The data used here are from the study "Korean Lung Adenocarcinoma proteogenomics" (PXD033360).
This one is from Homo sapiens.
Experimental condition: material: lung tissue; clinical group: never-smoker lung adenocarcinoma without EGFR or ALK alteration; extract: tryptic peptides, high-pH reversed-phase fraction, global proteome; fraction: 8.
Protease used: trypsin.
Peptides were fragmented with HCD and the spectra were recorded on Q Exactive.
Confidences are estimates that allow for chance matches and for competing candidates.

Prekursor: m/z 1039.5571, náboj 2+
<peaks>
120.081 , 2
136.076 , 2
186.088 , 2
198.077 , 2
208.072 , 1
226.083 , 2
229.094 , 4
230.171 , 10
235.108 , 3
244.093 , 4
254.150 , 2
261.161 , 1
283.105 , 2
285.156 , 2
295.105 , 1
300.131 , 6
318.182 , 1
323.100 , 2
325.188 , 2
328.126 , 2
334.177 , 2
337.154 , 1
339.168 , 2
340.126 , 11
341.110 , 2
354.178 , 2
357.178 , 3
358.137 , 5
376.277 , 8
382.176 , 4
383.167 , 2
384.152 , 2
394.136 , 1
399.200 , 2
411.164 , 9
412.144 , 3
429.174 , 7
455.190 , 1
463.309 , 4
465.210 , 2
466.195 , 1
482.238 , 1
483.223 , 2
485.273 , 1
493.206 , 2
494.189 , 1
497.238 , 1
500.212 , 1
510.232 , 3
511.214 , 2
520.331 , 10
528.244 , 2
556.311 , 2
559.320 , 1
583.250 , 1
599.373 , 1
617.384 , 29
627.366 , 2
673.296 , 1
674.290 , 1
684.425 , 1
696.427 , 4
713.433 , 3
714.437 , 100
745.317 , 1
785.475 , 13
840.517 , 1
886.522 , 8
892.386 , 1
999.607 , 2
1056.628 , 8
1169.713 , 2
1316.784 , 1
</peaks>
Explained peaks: 376.277 (y1 +K[TMT6plex]), 463.309 (y2 +S), 520.331 (y3 +G), 617.384 (y4 +P), 714.437 (y5 +P), 785.475 (y6 +A), 886.522 (y7 +T), 999.607 (y8 +L), 1056.628 (y9 +G), 1169.713 (y10 +L), 1316.784 (y11 +F), 244.093 (b2 +EN), 358.137 (b3 +N), 429.174 (b4 +A), 528.244 (b5 +V), 599.373 (y4-H2O), 696.427 (y5-H2O), 226.083 (b2-H2O), 340.126 (b3-H2O), 341.110 (b3-NH3), 411.164 (b4-H2O), 412.144 (b4-NH3), 510.232 (b5-H2O), 511.214 (b5-NH3), 673.296 (b6-H2O), 745.317 (b7-NH3), 892.386 (b8-NH3), 186.088 (int(NA)), 229.094 (int(NN)), 235.108 (int(YA)), 261.161 (int(FL)), 285.156 (int(NAV)), 300.131 (int(NNA)), 318.182 (int(FLG)), 334.177 (int(AVY)), 339.168 (int(PPGS)), 382.176 (int(YAF)), 399.200 (int(NNAV)), 120.081 (imm(F)), 136.076 (imm(Y)), 230.171 (whole tag)
Peptide candidates: {"ENNAVYAFLGLTAPPGSK[TMT6plex]": 0.99}
Chemical formula: C92[13C]4H149N22[15N]O28
Precursor error: -2.4 ppm
Matched intensity: 85%
Bonds covered: 15 of 17
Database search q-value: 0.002
Protein match: Adapter SH3BGRL (SH3BGRL, O75368)
Taxon: Homo sapiens
Precursor neutral mass: 2077.100 Da
Order taken from the database: E1-N2, Y6-A7